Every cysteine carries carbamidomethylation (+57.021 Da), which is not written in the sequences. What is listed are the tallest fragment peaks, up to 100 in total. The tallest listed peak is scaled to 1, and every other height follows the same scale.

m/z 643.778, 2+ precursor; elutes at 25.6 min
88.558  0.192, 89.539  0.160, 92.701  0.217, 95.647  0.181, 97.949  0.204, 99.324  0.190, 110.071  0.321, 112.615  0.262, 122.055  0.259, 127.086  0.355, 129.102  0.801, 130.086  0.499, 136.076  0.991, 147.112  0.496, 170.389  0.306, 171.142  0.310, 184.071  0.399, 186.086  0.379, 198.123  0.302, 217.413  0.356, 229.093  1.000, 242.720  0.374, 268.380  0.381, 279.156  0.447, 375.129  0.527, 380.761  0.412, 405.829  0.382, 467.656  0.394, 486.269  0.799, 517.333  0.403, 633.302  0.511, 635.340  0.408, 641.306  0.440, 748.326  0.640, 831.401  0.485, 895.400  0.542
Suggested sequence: NNYFDM(+15.99)PNQK (prob. 99%)
Modified residues: oxidation on M6 | Theoretical neutral mass: 1285.5397 Da | Matched intensity: 48% | Bond coverage: 6 of 9 | Residues the ladder does not order: P7-Q9
Fragment assignments: 229.093 (b(2)) | 136.076 (immonium Y) | 129.102 (y(1)-H2O) | 486.269 (y(4)) | 748.326 (y(6)) | 895.400 (y(7)) | 375.129 (b(3)-NH3) | 633.302 (y(5)) | 130.086 (y(1)-NH3) | 147.112 (y(1)) | 831.401 (y(7)-CH4SO)

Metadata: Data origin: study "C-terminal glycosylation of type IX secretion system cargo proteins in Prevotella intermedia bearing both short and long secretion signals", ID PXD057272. The biological source of the sample is Prevotella intermedia ATCC 25611 = DSM 20706. Recorded for this sample: strain: ATCC 25611; medium: brain-heart infusion and tryptic soy broth with hemin, vitamin K and cysteine; time: 24 h growth. The digestion used trypsin. For these measurements the instrument was Orbitrap Fusion Lumos.